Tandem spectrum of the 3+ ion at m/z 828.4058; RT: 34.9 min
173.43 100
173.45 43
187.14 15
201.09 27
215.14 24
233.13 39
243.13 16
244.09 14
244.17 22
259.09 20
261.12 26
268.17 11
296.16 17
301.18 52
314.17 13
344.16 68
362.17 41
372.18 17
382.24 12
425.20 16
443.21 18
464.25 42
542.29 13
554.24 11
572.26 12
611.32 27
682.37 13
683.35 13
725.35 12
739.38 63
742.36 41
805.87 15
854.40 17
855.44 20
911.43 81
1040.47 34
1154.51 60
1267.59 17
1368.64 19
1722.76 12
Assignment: EALEELGLPYTINEGDGAFYGPK
Conf.: secure, 99%
Mods: none | Monoisotopic mass: 2482.1904 Da | Bond coverage: 18 of 22 | Observed mass: 2482.196 Da
Assigned peaks: y2 +PK (244.17) | y3 +G (301.18) | y4 +Y (464.25) | y5 +F (611.32) | y6 +A (682.37) | y7 +G (739.38) | y8 +D (854.40) | y9 +G (911.43) | y10 +E (1040.47) | y11 +N (1154.51) | y12 +I (1267.59) | y13 +T (1368.64) | b2 +EA (201.09) | b3 +L (314.17) | b4 +E (443.21) | b5 +E (572.26) | b7 +LG (742.36) | b8 +L (855.44) | y15-H2O 2+ (805.87) | b3-H2O (296.16) | b4-H2O (425.20) | b5-H2O (554.24) | int. TI-CO (187.14) | int. TI (215.14) | int. PY-CO (233.13) | int. LE (243.13) | int. NE (244.09) | int. EE (259.09) | int. PY (261.12) | int. GLP (268.17) | int. PYT-H2O (344.16) | int. PYT (362.17)

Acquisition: Source species: Clostridioides difficile 630. Sample details: strain: 630; material: cell lysate; extract: RNA-bait pull-down eluate (streptavidin beads). Enzyme used for proteolysis: trypsin. Precursors were fragmented using HCD; instrument: Orbitrap Fusion.